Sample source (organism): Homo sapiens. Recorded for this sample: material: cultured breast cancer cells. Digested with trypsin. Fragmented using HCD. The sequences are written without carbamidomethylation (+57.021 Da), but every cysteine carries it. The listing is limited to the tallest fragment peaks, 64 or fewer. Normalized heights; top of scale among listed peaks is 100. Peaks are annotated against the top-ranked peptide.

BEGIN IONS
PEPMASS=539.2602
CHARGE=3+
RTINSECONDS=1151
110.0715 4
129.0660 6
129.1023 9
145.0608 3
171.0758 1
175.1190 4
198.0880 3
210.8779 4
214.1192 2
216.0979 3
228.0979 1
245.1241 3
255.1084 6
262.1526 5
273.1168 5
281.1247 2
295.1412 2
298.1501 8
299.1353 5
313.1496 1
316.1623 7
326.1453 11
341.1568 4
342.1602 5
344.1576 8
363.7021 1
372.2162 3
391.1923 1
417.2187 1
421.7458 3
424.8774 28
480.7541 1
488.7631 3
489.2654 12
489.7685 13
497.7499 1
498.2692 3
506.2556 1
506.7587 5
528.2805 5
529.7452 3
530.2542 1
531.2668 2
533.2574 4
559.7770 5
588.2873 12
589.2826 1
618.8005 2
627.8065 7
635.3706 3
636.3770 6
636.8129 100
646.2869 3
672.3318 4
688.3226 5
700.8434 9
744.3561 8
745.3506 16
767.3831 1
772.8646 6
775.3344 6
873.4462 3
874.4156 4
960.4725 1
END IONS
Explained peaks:
y1 +R: 175.1190
y2 +S: 262.1526
y3 +E: 391.1923
y6 +PAE: 688.3226
y7 +G: 745.3506
y8 +K: 873.4462
y9 +S: 960.4725
y10(2+) +T: 531.2668
y11(2+) +G: 559.7770
y12(2+) +G: 588.2873
y13(2+) +P: 636.8129
y14(2+) +A: 672.3318
y15(2+) +G: 700.8434
y16(2+) +S: 744.3561
y17(2+) +G: 772.8646
b2 +AG: 129.0660
b3 +S: 216.0979
b4 +G: 273.1168
b5 +A: 344.1576
y2-NH3: 245.1241
y13-H2O(2+): 627.8065
b3-H2O: 198.0880
b4-H2O: 255.1084
b5-H2O: 326.1453
a5: 316.1623
prec-H2O(3+): 533.2574
int. GS: 145.0608
int. SGAP: 313.1496
int. PGGTSK: 528.2805
Proposed sequence: AGSGAPGGTSKGPAEESR
Confidence: very strong, 99%
PTMs: none
Elemental formula: C64H106N22O27
Theoretical neutral mass: 1614.7598 Da
Explained intensity: 62%
Protein match: Tyrosine-protein kinase ABL1 (ABL1, P00519)
Neutral mass: 1614.759 Da